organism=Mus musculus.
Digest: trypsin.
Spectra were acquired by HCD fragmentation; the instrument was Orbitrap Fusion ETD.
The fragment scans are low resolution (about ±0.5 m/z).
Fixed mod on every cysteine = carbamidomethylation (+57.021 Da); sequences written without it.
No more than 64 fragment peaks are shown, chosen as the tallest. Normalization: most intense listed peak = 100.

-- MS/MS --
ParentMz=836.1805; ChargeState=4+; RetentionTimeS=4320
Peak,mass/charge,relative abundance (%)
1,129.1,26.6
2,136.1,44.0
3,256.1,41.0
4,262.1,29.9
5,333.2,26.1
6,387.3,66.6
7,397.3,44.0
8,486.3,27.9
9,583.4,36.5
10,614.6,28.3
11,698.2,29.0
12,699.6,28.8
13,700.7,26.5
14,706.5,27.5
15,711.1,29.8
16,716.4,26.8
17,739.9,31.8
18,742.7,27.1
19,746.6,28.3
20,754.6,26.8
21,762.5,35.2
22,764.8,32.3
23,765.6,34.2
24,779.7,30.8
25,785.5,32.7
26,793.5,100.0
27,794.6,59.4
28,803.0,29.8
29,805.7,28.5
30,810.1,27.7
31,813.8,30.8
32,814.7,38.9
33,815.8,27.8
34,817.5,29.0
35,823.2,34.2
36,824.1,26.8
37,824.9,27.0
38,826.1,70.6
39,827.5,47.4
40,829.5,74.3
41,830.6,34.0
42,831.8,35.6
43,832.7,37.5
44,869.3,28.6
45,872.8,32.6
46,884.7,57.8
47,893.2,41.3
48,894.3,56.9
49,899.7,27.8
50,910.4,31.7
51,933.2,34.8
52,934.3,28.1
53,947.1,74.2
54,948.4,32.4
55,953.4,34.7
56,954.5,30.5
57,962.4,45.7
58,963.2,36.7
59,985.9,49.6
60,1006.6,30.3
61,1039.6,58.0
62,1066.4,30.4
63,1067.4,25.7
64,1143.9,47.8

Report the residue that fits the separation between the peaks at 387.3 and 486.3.
Gap of 99.0 observed, consistent with residue mass 99.1 for valine (V).

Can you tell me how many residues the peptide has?
Residues: 30.

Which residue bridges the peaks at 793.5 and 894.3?
It works out to 100.8, which fits threonine (T) (residue mass 101.0).

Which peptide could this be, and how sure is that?
[Carbamyl]-TEIVQLLLQHMAHPDAATTNGYTPLHISAR (85%)

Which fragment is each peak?
333.2 [y(3)]; 583.4 [y(5)]; 793.5 [y(7)]; 894.3 [y(8)]; 893.2 [y(17)++]; 754.6 [y(21)+++]; 872.8 [y(24)+++]; 910.4 [y(25)+++]; 387.3 [b(3)]; 486.3 [b(4)]; 711.1 [b(12)++]; 779.7 [b(13)++]; 614.6 [b(16)+++ or b(5)]; 831.8 [prec-H2O++++]; 136.1 [immonium Y]; 794.6 [y(7) isotope]

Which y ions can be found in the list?
y3, y5, y7, y8, y17, y21, y24 and y25.

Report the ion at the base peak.
The peak at m/z 793.5 belongs to y(7), i.e. the last 7 residues (PLHISAR), charge 1+.

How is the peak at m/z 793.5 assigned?
m/z: 793.5 | Ion: y(7) | Description: the last 7 residues (PLHISAR), charge 1+

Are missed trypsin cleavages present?
No site was missed.